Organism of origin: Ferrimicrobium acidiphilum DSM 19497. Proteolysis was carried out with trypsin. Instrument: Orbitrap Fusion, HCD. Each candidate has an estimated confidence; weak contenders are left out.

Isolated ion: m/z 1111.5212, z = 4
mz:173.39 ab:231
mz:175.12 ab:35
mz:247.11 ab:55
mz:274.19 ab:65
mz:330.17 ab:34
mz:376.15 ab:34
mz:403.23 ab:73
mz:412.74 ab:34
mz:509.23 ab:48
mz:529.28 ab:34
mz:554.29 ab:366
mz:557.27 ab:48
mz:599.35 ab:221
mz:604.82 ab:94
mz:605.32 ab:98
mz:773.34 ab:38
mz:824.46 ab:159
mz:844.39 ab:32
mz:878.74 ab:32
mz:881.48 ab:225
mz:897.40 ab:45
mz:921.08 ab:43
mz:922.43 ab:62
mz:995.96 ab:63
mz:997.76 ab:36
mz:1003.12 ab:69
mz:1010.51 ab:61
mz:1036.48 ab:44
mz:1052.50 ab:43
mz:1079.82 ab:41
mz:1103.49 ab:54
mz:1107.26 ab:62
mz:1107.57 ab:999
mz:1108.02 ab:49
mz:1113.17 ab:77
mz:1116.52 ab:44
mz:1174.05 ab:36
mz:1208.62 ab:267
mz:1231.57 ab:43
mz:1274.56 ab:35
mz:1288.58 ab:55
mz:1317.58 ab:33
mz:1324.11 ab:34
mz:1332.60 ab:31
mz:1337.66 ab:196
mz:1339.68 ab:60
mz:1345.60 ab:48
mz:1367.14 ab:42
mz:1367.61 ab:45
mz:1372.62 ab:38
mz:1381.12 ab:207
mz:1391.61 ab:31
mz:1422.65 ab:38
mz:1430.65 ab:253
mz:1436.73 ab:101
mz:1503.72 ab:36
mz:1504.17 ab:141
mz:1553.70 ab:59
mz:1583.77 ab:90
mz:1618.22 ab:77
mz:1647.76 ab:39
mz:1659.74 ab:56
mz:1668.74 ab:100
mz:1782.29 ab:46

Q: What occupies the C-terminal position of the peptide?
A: The residue is arginine (R).

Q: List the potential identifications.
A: VDVGWSEAPEAHHWELFLQDNDGGAVM[Oxidation]VETPEGPQPVEVR
Certainty: 0.99

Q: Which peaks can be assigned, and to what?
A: 175.12 (y1) | 274.19 (y2) | 403.23 (y3) | 599.35 (y5) | 824.46 (y7) | 412.74 (y7 2+) | 881.48 (y8) | 1010.51 (y9) | 1107.57 (y10) | 554.29 (y10 2+) | 1208.62 (y11) | 604.82 (y11 2+) | 1337.66 (y12) | 1436.73 (y13) | 1583.77 (y14) | 557.27 (b5) | 773.34 (b7) | 844.39 (b8) | 922.43 (b16 2+) | 995.96 (b17 2+) | 1052.50 (b18 2+) | 1116.52 (b19 2+) | 1174.05 (b20 2+) | 1288.58 (b22 2+) | 1345.60 (b24 2+) | 897.40 (b24 3+) | 1381.12 (b25 2+) | 921.08 (b25 3+) | 1430.65 (b26 2+) | 1504.17 (b27 2+) | 1003.12 (b27 3+) | 1553.70 (b28 2+) | 1618.22 (b29 2+) | 1668.74 (b30 2+) | 1108.02 (b19-NH3 2+) | 1372.62 (b25-NH3 2+) | 1659.74 (b30-H2O 2+) | 529.28 (a5) | 1107.26 (precursor-NH3 4+) | 247.11 (int VM[Oxidation]) | 330.17 (int VET) | 376.15 (int M[Oxidation]VE) | 509.23 (int PEGPQ) | 605.32 (y11 2+ iso1)

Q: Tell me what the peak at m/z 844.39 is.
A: m/z 844.39 is due to b8, that is, the first 8 residues (VDVGWSEA), charge 1+.

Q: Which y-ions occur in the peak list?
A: y1, y2, y3, y5, y7, y8, y9, y10, y11, y12, y13 and y14.

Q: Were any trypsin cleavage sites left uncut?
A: The peptide contains none.

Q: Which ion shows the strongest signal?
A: m/z 1107.57 corresponds to y10, i.e. the last 10 residues (PEGPQPVEVR), charge 1+.